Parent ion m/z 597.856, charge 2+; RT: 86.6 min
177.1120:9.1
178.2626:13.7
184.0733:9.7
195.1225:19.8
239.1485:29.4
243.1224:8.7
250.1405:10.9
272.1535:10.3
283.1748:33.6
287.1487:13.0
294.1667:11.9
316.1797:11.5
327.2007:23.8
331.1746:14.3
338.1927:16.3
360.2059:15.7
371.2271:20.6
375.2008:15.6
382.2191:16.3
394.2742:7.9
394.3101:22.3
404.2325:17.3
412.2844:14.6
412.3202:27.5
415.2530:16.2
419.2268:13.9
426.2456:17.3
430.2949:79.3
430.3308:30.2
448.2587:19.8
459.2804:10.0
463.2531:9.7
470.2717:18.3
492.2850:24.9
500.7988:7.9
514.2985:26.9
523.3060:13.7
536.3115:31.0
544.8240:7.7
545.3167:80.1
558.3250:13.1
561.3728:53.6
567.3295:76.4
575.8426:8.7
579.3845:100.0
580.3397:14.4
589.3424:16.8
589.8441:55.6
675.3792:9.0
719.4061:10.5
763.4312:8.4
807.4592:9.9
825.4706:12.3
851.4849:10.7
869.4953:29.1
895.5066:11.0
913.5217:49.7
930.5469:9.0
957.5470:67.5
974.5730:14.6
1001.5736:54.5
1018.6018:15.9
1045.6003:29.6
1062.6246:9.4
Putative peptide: none found

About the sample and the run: The sample comes from Homo sapiens. Sample conditions: material: brain tumor tissue; clinical group: medulloblastoma; extract: HLA class I immunoprecipitation (W6/32). No enzymatic digestion preceded the measurement of these peptides. The mass spectrometer used was Orbitrap Fusion Lumos, with CID as the fragmentation method.